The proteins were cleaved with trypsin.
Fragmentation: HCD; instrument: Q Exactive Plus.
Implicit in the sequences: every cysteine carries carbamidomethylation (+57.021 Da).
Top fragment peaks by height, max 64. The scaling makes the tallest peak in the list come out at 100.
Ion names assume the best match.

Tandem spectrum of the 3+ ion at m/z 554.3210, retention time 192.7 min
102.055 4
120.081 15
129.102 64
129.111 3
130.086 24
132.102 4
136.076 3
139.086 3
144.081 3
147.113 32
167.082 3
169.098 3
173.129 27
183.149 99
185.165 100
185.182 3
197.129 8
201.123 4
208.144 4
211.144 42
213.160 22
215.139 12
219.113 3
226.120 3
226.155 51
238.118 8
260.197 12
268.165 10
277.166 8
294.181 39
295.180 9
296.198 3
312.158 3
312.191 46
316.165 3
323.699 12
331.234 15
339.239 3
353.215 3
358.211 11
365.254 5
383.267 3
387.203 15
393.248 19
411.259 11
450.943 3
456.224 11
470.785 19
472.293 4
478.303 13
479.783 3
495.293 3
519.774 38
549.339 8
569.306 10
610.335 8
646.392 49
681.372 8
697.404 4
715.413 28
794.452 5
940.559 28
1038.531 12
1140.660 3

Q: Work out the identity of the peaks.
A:
y1 147.113
y2 260.197
y3 331.234
y4 478.303
y5 549.339
y6 646.392
y6++ 323.699
y9 1038.531
y9++ 519.774
y10++ 569.306
b2 213.160
y1-H2O 129.102
y1-NH3 130.086
y7-H3PO4 715.413
y7-H3PO4++ 358.211
y9-H3PO4 940.559
y9-H3PO4++ 470.785
a2 185.165
int(PA) 169.098
int(TV-CO) 173.129
int(LP-CO) 183.149
int(VP) 197.129
int(TV) 201.123
int(LP) 211.144
int(IT) 215.139
int(AF) 219.113
int(PK) 226.155
int(PIT-H2O) 294.181
int(PIT) 312.191
int(PAF) 316.165
int(PAFA) 387.203
int(PITV) 411.259
immonium F 120.081

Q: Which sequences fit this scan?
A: VLPITVPKS(ph)PAFALK
Posterior probability: 0.98